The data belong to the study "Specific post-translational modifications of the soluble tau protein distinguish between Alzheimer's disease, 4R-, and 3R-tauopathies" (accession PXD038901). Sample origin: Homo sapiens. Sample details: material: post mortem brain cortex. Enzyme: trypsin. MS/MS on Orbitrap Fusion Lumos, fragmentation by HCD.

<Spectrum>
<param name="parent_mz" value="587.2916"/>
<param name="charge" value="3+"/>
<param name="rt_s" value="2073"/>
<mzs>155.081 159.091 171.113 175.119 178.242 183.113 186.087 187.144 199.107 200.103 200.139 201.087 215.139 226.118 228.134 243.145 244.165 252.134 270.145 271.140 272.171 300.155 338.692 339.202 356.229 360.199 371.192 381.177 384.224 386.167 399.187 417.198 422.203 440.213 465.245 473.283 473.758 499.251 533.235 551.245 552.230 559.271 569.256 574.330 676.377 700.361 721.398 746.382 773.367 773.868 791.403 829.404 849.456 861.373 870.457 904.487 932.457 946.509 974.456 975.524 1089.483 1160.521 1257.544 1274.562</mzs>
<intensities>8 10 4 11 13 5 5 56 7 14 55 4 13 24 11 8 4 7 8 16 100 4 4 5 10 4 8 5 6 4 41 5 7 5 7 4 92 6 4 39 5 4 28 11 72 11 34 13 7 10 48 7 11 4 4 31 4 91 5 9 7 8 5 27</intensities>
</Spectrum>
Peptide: TLNADLMMFAHKDPR
Conf.: fairly confident
Mods: none | Elemental formula: C76H122N22O22S2 | Calculated monoisotopic mass: 1758.8545 Da | Precursor mass error: -0.9 ppm | Matched intensity: 18% | Bonds covered: 4 of 14 | Protein match: Laminin subunit alpha-2 (LAMA2, P24043) | Position in protein: 250-264 | Neutral mass: 1758.853 Da
Fragment ions: 175.12 y1 | 187.14 a2 | 215.14 b2 | 272.17 y2 | 773.37 y13(2+) | 773.87 y13(2+) isotope | 870.46 y7
Probably co-isolated: NIPQFTLANR (2+, m/z 587.32): 228.13 b2 | 360.20 y3 | 473.28 y4 | 574.33 y5 | 721.40 y6 | 849.46 y7 | 946.51 y8